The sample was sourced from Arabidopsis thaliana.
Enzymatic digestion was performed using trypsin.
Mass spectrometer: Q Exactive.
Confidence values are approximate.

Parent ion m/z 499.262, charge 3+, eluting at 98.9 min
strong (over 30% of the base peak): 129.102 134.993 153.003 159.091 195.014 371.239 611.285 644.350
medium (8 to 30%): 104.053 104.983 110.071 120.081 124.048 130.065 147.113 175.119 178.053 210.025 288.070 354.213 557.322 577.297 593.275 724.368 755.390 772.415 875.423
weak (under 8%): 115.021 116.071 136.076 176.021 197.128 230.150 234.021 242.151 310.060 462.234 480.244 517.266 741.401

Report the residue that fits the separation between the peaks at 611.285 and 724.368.
The residue mass of leucine or isoleucine (L/I) is 113.084, which matches the gap of 113.083.

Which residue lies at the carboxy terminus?
That is arginine (R).

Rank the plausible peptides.
1) KSYTMLQSWPVR [99%]

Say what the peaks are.
104.053: imm. M | 136.076: imm. Y | 159.091: imm. W | 175.119: y1 | 197.128: int PV | 242.151: int LQ | 354.213: y3-NH3 | 371.239: y3 | 462.234: b4-H2O | 480.244: b4 | 557.322: y4 | 593.275: b5-H2O | 611.285: b5 | 644.350: y5 | 724.368: b6 | 772.415: y6

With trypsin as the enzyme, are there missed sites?
1, on the C-terminal side of K1.

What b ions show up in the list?
b4, b5 and b6.